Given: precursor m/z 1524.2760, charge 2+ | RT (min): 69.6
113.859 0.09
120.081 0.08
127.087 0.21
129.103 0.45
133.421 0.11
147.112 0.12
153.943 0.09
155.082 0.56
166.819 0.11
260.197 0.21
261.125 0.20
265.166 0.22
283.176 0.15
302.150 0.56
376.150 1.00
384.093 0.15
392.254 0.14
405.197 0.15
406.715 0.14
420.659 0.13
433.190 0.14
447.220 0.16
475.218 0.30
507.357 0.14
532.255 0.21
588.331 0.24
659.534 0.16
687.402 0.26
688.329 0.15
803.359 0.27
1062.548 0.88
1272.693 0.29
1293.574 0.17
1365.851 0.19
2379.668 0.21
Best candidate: GPKPGFMVEGMTLETVTPIPYDVVNDLK 0.90
Modifications: none
Formula: C138H219N31O42S2
Error: -0.7 ppm
Cleavages seen: 8 of 27
Precursor neutral mass: 3046.537 Da
Fragment assignments: [(147.112, "y1+"), (260.197, "y2+"), (588.331, "y5+"), (687.402, "y6+"), (1062.548, "y9+"), (1272.693, "y11+"), (155.082, "b2+"), (283.176, "b3+"), (129.103, "y1-H2O+"), (265.166, "b3-H2O+"), (127.087, "a2+"), (302.150, "PGF internal"), (376.150, "PYD internal"), (433.190, "PGFM internal"), (475.218, "PYDV internal"), (532.255, "PGFMV internal"), (688.329, "PYDVVN internal"), (120.081, "immonium F")]

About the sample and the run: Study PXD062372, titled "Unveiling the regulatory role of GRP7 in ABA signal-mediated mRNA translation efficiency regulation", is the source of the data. Organism of origin: Arabidopsis thaliana. Experimental condition: material: seedlings, 3 days old; strain: Col-0; genotype: pACTIN2::FLAG-eL18y transgenic; extract: anti-FLAG immunoprecipitate; method: in-gel digest, nanoLC-MS/MS Q Exactive. Proteins were subjected to digestion with trypsin. Precursor fragmentation: HCD.